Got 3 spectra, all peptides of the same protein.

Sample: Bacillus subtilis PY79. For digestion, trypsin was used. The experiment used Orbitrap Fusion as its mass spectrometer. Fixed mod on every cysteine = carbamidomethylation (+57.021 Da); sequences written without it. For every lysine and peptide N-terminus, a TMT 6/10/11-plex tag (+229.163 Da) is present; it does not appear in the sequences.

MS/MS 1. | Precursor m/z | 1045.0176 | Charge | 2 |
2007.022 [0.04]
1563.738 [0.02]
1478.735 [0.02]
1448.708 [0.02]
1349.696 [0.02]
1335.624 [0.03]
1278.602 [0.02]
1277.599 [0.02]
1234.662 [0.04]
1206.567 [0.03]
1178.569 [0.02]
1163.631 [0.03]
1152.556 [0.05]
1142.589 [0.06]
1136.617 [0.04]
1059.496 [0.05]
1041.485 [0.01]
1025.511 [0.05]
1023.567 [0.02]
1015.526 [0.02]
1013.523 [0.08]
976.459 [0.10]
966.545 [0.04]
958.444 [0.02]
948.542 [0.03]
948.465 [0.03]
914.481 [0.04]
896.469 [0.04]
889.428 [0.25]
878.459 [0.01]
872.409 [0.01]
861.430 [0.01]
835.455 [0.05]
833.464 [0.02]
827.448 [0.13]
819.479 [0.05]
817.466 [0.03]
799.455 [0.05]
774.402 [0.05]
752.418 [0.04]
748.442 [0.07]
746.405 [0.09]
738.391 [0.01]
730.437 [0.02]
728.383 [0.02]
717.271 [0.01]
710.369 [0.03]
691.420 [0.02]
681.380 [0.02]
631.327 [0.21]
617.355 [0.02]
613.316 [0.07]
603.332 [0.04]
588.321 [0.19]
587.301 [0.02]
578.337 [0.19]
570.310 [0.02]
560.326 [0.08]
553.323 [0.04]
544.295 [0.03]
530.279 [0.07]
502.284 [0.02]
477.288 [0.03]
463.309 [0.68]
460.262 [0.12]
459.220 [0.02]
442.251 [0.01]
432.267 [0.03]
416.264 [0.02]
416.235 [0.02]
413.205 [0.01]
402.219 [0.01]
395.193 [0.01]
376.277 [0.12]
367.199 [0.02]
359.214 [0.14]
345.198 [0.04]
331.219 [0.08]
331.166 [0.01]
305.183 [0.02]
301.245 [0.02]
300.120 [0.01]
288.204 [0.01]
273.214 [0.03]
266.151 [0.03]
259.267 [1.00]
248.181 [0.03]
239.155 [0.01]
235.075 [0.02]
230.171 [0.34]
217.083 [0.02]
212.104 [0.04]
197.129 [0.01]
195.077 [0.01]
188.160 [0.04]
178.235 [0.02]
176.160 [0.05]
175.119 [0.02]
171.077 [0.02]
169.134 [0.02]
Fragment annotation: 376.277 (y1 +K), 463.309 (y2 +S), 578.337 (y3 +N[+0.9840]), 691.420 (y4 +L), 748.442 (y5 +G), 819.479 (y6 +A), 966.545 (y7 +F), 359.214 (b1 +E), 460.262 (b2 +T), 588.321 (b3 +Q), 774.402 (b4 +W), 889.428 (b5 +D), 976.459 (b6 +S), 730.437 (y5-H2O), 948.542 (y7-H2O), 1136.617 (y9-CH4SO), 442.251 (b2-H2O), 570.310 (b3-H2O), 872.409 (b5-NH3), 958.444 (b6-H2O), 1059.496 (b7-CH4SO), 1206.567 (b8-CH4SO), 1277.599 (b9-CH4SO), 331.219 (a1), 432.267 (a2), 560.326 (a3), 746.405 (a4), 861.430 (a5), 948.465 (a6), 230.171 (intact tag), 1278.602 (b9-CH4SO M+1)
Best candidate: ETQWDSM[+15.9949]FAGLN[+0.9840]SK (confidence 99%)

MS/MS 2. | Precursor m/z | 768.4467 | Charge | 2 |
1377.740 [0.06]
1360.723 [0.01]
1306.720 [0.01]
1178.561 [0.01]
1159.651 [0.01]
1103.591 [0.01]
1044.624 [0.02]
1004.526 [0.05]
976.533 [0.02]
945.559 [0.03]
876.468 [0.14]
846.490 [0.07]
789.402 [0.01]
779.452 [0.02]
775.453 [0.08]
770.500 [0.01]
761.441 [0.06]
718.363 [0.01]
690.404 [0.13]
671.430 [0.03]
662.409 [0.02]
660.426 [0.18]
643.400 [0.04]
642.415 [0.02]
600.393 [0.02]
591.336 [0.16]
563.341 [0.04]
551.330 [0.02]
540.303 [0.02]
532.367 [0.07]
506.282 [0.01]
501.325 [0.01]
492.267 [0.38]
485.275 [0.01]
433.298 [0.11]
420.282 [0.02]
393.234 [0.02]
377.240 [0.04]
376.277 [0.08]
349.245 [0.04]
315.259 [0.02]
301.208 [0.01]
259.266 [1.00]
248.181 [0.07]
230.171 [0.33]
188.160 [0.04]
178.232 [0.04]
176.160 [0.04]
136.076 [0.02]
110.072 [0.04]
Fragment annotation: 376.277 (y1 +K), 433.298 (y2 +G), 532.367 (y3 +V), 660.426 (y4 +Q), 775.453 (y5 +N[+0.9840]), 846.490 (y6 +A), 945.559 (y7 +V), 1044.624 (y8 +V), 1159.651 (y9 +D), 377.240 (b1 +F), 492.267 (b2 +D), 591.336 (b3 +V), 690.404 (b4 +V), 761.441 (b5 +A), 876.468 (b6 +N[+0.9840]), 1004.526 (b7 +Q), 1103.591 (b8 +V), 642.415 (y4-H2O), 643.400 (y4-NH3), 349.245 (a1), 563.341 (a3), 662.409 (a4), 976.533 (a7), 230.171 (intact tag)
Best candidate: FDVVAN[+0.9840]QVGK (confidence 99%)

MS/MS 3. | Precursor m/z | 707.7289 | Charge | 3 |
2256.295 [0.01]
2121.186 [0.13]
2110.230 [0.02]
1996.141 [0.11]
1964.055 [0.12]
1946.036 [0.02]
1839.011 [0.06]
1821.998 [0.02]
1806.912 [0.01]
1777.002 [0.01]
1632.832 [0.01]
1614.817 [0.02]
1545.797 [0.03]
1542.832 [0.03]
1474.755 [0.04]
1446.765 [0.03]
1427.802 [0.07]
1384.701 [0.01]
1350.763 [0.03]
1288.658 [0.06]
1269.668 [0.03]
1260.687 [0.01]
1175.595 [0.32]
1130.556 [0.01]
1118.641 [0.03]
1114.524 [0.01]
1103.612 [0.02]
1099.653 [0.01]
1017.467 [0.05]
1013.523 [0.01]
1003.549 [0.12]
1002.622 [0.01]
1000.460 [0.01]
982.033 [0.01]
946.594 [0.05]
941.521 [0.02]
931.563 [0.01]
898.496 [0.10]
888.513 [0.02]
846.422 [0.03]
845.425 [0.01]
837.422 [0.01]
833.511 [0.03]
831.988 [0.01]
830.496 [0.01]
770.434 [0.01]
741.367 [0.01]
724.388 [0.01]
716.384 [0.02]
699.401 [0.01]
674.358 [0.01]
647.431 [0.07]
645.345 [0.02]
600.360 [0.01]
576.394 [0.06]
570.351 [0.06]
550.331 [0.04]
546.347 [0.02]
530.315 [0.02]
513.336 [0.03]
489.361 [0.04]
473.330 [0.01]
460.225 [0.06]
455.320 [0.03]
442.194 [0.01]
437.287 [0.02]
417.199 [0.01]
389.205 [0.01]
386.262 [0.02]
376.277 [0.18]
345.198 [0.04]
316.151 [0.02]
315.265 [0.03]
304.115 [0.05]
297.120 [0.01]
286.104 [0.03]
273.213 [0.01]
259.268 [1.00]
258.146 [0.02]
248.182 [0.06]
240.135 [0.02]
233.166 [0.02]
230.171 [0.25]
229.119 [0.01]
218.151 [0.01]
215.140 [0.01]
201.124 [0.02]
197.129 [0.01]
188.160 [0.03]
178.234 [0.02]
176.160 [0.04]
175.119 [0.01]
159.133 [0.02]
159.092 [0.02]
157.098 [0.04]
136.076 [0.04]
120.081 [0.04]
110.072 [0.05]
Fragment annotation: 376.277 (y1 +K), 489.361 (y2 +I), 576.394 (y3 +S), 647.431 (y4 +A), 833.511 (y5 +W), 946.594 (y6 +L), 1118.641 (y8 +GD), 1777.002 (y12), 345.198 (b1 +D), 460.225 (b2 +N[+0.9840]), 1003.549 (b5 +AKD), 1175.595 (b7 +GD), 1474.755 (b9 +LW), 1545.797 (b10 +A), 1632.832 (b11 +S), 1614.817 (b11-H2O), 1446.765 (a9), 2121.186 (p), 530.315 (internal-KDG), 645.345 (internal-KDGD), 159.092 (imm. W), 230.171 (intact tag)
Best candidate: DN[+0.9840]AKDGDLWASIK (confidence 99%)

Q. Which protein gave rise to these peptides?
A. L-cystine-binding protein TcyA (tcyA, P42199).

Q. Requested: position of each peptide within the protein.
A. DNAKDGDLWASIK (30-42), ETQWDSMFAGLNSK (91-104), FDVVANQVGK (106-115).

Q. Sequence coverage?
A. Coverage by residue: 37 of 268 (14%).